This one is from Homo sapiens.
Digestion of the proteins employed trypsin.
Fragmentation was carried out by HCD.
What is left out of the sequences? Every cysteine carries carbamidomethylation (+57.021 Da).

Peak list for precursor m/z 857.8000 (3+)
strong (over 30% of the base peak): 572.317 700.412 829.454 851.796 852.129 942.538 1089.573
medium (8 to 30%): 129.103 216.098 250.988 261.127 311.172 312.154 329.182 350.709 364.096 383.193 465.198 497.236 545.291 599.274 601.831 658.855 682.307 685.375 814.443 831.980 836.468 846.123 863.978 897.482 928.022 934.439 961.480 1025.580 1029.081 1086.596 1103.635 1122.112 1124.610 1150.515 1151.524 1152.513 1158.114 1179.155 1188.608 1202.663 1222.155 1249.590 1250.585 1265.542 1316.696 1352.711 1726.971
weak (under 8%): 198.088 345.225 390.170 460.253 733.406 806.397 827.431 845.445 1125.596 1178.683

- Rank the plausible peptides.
  QSLADTTKPSLINIM[+15.9949]IEPQATRK (0.99)

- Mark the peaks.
  y6: 700.412
y6++: 350.709
y7: 829.454
y8: 942.538
y9: 1089.573
y9++: 545.291
y10: 1202.663
y10++: 601.831
y11: 1316.696
y11++: 658.855
y15: 1726.971
y15++: 863.978
y16++: 928.022
y18++: 1029.081
y19++: 1086.596
y20++: 1122.112
y22++: 1222.155
b2: 216.098
b3: 329.182
b8: 845.445
b13++: 685.375
y1-H2O: 129.103
y9-CH4SO: 1025.580
y15-CH4SO++: 831.980
b2-H2O: 198.088
b3-H2O: 311.172
b3-NH3: 312.154
b4-NH3: 383.193
b5-H2O: 497.236
b6-NH3: 599.274
b8-H2O: 827.431
b11-H2O: 1124.610
b11-NH3: 1125.596
b13-NH3: 1352.711
b14-NH3++: 733.406
prec-CH4SO+++: 836.468
prec-H2O+++: 851.796
prec-NH3+++: 852.129
internal-IM[+15.9949]: 261.127
internal-M[+15.9949]IE: 390.170